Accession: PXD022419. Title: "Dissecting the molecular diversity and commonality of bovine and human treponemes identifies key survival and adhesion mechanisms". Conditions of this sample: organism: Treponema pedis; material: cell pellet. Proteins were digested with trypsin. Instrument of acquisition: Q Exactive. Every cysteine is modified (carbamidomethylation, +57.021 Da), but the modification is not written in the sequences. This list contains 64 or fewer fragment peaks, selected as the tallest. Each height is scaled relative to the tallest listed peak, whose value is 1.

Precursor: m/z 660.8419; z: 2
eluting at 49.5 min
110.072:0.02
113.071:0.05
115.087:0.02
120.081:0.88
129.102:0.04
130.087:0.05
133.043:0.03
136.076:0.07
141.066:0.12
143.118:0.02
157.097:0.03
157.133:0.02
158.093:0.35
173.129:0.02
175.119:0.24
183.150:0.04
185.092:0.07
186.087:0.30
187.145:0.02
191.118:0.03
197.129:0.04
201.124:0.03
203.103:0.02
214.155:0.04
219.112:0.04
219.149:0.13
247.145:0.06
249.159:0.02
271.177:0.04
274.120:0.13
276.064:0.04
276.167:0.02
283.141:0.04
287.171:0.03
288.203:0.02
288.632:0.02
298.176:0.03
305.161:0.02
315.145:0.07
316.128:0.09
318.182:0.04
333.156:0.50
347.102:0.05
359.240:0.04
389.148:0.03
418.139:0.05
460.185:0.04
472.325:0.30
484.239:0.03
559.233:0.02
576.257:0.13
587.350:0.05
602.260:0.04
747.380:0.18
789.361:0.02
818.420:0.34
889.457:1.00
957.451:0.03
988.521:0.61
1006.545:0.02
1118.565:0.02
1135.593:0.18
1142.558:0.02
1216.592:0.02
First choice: NAFVAACDLALR 0.99
Modifications: only the fixed ones
Molecular formula: C57H93N17O17S
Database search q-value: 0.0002
From protein: Diaminopimelate aminotransferase (TPE_0035, S5ZX09)
Precursor neutral mass: 1319.669 Da
Labelled peaks: y1 175.119, y2 288.203, y3 359.240, y4 472.325, y5 587.350, y6 747.380, y7 818.420, y8 889.457, y9 988.521, y10 1135.593, b2 186.087, b3 333.156, y2-17 271.177, y10-17 1118.565, b3-18 315.145, b3-17 316.128, a2 158.093, a3 305.161, internal-AF-28 191.118, internal-AF 219.112, internal-FV-28 219.149, internal-FV 247.145, internal-CD 276.064, internal-AFV 318.182, internal-ACD 347.102, internal-CDL 389.148, internal-AACD 418.139, internal-ACDL 460.185, F immonium 120.081, C(cam) immonium 133.043